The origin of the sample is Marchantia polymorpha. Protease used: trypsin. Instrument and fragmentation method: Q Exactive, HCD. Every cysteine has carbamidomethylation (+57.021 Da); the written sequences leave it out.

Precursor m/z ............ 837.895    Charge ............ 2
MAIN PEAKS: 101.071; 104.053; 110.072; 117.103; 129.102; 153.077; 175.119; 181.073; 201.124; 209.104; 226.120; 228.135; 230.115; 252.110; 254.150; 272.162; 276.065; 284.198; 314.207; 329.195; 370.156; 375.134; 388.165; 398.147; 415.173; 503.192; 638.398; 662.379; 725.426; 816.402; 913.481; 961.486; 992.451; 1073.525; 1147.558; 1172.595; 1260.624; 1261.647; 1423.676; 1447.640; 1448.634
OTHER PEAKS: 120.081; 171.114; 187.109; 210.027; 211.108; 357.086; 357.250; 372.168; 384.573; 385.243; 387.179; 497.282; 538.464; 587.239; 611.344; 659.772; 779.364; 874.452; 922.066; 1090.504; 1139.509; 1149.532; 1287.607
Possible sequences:
- VQCDVCGMSPIVGPR (almost certain)
Modifications: only the fixed ones
Calculated monoisotopic mass: 1673.7688 Da
Intensity explained: 38%
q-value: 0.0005
Measured neutral mass: 1673.775 Da
Specificity: one end was not made by the enzyme
Stretches of unproven order: V1-Q2, G7-M8, P10-V12, G13-P14
Marked peaks:
Q immonium 101.071
M immonium 104.053
y1+ 175.119
b2-NH3+ 211.108
b2+ 228.135
int. VGP 254.150
y3+ 329.195
b3-H2O+ 370.156
int. CDV 375.134
b3+ 388.165
b4+ 503.192
y6+ 638.398
y7+ 725.426
y14-H2O++ 779.364
y9+ 913.481
y10+ 1073.525
y11+ 1172.595
y12+ 1287.607
y13+ 1447.640
y13+ isotope 1448.634